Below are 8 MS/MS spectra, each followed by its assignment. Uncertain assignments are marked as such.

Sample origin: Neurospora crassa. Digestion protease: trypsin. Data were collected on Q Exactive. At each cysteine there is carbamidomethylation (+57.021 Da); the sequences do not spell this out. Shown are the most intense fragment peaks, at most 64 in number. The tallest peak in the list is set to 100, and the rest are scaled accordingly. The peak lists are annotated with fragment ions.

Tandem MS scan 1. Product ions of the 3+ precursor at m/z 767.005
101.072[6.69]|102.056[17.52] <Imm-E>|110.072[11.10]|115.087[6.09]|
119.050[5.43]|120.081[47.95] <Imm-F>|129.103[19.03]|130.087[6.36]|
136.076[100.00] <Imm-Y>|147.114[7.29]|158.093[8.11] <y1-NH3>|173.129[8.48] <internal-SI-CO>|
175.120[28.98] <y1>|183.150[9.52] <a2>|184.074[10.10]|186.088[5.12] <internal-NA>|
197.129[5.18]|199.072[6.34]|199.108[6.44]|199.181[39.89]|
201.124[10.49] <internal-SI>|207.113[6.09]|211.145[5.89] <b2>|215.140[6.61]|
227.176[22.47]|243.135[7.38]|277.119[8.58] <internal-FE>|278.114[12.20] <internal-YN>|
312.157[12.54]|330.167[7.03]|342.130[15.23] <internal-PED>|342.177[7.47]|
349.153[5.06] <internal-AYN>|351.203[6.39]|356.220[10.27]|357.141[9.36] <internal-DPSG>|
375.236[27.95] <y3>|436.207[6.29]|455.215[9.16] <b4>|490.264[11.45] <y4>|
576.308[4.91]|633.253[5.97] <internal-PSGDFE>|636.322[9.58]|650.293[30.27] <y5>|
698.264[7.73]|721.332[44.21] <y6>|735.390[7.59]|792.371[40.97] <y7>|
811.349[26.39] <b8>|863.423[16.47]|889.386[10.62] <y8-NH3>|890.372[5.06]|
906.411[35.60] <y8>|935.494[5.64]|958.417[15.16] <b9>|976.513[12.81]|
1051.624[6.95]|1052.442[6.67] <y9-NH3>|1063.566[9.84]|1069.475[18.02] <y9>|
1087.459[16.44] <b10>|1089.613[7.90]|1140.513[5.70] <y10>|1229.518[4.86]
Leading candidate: LPEDPSGDFEAAYNAACDSIR isolated at M+1 [0.99]
Chemical formula: C97H144N26O37S | Theoretical neutral mass: 2296.9906 Da | Protein's organism: Neurospora crassa

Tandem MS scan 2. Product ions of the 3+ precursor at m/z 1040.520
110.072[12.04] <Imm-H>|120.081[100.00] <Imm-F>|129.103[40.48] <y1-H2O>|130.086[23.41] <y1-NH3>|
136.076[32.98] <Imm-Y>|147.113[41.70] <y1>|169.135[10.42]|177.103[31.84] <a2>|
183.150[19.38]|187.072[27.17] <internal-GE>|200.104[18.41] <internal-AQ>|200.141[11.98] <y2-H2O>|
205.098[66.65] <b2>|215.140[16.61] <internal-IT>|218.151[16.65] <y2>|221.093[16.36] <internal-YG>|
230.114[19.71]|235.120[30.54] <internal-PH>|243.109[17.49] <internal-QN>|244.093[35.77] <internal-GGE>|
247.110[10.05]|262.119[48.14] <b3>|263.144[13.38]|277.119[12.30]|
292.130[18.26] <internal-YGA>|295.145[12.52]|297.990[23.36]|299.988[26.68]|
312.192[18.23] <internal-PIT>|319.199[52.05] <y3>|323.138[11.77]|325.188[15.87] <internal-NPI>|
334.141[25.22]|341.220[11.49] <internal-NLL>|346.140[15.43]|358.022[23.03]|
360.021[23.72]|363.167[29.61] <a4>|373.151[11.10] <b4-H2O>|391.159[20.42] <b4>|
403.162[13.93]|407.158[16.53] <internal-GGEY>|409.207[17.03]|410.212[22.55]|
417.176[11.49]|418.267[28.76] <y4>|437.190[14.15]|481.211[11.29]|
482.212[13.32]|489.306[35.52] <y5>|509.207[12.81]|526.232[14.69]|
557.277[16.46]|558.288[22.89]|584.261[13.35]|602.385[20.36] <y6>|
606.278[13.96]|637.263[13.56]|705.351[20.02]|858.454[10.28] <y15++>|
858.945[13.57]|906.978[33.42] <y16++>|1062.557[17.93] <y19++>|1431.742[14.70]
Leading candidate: FGGEYGAAQNPITPHFNQCVTNLLAVTAK isolated at M+1 [0.85]
Chemical formula: C139H212N38O42S | Theoretical neutral mass: 3117.5342 Da | Protein's organism: Neurospora crassa

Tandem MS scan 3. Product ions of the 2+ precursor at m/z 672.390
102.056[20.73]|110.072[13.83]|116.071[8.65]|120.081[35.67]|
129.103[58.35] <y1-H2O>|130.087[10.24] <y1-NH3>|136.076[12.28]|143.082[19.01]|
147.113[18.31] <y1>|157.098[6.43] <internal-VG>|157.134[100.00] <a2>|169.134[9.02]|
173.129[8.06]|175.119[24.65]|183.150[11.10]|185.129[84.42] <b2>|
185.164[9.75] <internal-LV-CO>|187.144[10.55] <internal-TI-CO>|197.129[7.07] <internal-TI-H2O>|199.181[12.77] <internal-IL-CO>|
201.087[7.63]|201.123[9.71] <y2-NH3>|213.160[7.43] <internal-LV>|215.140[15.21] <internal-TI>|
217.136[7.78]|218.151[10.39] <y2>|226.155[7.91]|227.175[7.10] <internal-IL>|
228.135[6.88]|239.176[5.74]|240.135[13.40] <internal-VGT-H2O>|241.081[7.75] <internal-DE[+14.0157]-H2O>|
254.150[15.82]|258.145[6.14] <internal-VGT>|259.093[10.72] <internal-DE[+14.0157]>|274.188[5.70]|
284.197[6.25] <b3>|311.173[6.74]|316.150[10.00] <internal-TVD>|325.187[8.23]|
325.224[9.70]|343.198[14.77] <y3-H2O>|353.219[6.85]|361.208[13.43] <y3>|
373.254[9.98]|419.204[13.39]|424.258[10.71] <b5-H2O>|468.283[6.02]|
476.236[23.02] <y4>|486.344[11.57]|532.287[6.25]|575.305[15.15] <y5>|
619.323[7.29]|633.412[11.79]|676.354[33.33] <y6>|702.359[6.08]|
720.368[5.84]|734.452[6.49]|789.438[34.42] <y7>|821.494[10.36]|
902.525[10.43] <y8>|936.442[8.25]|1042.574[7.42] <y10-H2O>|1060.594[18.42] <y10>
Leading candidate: ALVGTILTVDE[+14.0157]AK [0.90]
Chemical formula: C60H106N14O20 | Theoretical neutral mass: 1342.7708 Da | Protein's organism: Neurospora crassa

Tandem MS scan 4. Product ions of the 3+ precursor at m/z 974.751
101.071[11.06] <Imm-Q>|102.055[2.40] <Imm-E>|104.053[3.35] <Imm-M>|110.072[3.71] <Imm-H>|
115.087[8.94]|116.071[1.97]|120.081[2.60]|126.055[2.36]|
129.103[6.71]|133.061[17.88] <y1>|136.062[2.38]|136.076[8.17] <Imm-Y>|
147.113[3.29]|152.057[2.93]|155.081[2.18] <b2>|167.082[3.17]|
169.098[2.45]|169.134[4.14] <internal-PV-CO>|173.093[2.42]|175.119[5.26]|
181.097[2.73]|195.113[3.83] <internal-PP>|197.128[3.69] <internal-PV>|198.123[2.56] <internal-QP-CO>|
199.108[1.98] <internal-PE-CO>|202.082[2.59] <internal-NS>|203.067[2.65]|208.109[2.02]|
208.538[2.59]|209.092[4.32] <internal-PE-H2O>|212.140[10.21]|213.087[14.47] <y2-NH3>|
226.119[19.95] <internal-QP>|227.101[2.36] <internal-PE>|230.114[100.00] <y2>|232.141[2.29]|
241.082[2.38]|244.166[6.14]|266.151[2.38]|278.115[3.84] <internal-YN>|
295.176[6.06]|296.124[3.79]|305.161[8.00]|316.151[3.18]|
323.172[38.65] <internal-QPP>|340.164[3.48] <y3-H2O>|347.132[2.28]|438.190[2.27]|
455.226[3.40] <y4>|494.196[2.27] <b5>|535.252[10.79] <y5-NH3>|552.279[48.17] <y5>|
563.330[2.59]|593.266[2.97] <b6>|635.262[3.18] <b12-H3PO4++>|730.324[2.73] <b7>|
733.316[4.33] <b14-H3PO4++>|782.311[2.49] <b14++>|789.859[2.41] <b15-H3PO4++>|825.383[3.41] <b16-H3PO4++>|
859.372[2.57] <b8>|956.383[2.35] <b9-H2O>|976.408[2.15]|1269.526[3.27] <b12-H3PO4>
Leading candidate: GPSHDVHEDPES[+79.9663]PVLAYNSMQPPQPN [0.99]
Chemical formula: C122H181N34O46PS | Theoretical neutral mass: 2921.2328 Da | Protein's organism: Neurospora crassa

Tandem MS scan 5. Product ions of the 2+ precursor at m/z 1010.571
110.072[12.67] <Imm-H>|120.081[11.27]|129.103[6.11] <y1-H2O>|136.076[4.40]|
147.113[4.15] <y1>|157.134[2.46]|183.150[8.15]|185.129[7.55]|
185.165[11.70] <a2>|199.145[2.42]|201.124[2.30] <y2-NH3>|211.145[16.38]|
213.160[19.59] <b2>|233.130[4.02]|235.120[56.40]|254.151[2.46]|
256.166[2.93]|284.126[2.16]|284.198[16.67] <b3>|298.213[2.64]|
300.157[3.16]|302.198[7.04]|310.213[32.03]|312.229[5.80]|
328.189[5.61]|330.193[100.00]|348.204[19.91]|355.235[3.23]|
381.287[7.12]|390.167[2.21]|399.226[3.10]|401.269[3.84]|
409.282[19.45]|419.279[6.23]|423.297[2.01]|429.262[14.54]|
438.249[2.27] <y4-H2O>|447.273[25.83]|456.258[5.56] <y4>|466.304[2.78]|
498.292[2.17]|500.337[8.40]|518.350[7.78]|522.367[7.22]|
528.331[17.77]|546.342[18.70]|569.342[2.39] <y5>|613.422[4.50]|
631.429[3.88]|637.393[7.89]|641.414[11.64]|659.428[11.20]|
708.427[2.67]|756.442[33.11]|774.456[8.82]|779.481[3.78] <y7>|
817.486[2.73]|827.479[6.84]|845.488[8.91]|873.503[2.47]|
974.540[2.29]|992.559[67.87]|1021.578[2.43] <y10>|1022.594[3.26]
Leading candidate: VIALASLDN[+0.9840]VAGNPLLHTAK isolated at M+2 [0.55]; or VIALASLDNVAGNPLLHTAK isolated at M+3 [0.15]
A deamidated peptide is hard to tell from a heavier isotope of the unmodified one.

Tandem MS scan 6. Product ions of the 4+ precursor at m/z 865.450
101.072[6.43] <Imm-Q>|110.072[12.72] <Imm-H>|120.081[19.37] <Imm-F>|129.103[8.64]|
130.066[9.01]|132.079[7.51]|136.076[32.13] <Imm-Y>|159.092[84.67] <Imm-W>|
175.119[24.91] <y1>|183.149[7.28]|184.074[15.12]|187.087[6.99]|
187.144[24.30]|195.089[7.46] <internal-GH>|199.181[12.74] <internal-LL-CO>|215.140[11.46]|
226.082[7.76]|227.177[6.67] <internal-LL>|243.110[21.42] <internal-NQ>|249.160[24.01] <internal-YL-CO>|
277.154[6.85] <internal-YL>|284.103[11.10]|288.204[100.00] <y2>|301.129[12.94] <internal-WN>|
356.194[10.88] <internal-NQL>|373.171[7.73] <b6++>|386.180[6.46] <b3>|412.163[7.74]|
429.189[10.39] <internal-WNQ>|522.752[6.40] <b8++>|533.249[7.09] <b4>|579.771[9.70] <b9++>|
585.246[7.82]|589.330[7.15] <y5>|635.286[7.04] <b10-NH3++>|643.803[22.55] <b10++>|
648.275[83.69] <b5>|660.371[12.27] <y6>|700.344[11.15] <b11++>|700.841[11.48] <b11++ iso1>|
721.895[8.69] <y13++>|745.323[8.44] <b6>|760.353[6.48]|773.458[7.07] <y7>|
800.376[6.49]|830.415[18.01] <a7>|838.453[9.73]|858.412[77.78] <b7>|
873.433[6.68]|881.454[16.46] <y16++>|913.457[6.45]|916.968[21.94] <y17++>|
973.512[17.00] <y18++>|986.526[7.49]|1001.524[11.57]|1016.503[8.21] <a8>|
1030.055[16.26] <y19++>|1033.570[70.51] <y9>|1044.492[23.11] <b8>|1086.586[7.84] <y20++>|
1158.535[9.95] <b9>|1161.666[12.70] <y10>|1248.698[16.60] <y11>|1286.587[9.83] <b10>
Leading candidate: RNDFDPLWNQLLIAGFDGHSKPYLASVDLR isolated at M+1 [0.99]
Chemical formula: C158H237N43O45 | Theoretical neutral mass: 3456.7579 Da | Protein's organism: Neurospora crassa

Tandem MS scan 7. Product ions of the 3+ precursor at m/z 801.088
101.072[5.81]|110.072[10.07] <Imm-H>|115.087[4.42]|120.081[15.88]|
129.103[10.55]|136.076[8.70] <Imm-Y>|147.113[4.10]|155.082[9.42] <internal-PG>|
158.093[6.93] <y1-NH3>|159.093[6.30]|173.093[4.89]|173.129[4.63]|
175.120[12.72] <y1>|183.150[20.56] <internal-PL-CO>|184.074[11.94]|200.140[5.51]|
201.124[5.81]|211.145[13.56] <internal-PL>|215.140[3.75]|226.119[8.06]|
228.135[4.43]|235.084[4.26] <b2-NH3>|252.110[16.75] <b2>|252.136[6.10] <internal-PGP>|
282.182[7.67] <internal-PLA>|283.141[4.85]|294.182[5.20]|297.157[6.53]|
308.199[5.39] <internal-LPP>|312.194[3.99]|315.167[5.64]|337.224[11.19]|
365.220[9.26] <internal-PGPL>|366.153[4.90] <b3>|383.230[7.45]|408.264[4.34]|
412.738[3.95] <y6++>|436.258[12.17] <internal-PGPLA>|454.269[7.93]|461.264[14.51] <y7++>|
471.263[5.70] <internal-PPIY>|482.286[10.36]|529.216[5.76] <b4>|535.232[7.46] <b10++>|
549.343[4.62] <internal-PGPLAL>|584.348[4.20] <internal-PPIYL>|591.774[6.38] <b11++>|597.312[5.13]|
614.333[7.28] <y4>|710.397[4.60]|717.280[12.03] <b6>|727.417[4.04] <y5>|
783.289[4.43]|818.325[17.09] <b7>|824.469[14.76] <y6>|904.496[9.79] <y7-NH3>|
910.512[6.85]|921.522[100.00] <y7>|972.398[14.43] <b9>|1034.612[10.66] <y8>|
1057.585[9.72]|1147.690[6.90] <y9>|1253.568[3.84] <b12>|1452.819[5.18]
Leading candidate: NHNYGMTPGPLALLPPIYLYR isolated at M+1 [0.99]
Chemical formula: C113H170N28O28S | Theoretical neutral mass: 2399.2460 Da | Protein's organism: Neurospora crassa

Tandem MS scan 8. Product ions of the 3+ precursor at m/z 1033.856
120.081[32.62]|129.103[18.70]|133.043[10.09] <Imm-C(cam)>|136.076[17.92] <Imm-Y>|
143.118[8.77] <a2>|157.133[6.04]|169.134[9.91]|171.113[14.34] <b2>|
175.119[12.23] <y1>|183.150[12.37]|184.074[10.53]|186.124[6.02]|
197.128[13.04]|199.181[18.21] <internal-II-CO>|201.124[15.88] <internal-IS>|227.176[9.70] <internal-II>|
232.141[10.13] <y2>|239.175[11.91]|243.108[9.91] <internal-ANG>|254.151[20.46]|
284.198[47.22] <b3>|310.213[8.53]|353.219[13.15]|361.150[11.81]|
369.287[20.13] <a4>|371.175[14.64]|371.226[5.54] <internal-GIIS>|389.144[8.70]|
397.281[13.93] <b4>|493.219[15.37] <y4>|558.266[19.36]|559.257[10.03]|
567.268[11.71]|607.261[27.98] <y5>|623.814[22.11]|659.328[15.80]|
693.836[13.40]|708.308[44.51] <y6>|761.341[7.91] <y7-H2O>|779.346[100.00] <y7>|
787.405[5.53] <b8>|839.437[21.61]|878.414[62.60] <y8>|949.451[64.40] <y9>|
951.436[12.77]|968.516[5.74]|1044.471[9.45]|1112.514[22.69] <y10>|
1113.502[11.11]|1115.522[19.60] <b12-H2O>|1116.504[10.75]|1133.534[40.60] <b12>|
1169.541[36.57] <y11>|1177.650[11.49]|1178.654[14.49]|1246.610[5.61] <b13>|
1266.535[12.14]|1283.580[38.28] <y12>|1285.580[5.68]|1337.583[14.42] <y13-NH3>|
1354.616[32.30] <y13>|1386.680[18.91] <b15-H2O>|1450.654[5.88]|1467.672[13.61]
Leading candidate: IGIISMGDMGSALASLLIANGYAVATNCTGR isolated at M+2 [0.99]
Chemical formula: C131H221N37O43S3 | Theoretical neutral mass: 3096.5406 Da | Protein's organism: Neurospora crassa